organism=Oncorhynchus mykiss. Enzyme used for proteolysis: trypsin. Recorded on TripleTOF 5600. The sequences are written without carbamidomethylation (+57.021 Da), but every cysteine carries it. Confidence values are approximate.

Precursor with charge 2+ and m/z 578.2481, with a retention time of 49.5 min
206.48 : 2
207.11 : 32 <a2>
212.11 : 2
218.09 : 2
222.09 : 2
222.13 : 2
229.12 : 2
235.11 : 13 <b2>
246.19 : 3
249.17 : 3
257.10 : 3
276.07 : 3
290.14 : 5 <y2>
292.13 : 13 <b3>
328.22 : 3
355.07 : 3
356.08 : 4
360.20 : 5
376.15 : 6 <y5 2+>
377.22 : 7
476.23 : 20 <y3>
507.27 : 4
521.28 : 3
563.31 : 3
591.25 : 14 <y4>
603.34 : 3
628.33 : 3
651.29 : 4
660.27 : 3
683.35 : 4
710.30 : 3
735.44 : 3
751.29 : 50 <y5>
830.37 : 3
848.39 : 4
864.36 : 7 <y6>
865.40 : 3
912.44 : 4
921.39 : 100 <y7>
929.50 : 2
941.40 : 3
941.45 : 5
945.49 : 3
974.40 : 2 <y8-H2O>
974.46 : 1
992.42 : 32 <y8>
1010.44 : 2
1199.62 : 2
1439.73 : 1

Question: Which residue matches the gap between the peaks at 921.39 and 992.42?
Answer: Delta = 71.03; match: alanine (A) (residue mass 71.04).

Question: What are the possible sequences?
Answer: YAGLCDWDR
Est. probability: 0.99

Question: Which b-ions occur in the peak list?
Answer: b2 and b3.

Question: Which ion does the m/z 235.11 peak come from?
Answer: The annotation at m/z 235.11 is b2, which stands for the first 2 residues (YA), charge 1+.

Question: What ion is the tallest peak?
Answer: m/z 921.39 is identified as y7, representing the last 7 residues (GLCDWDR), charge 1+.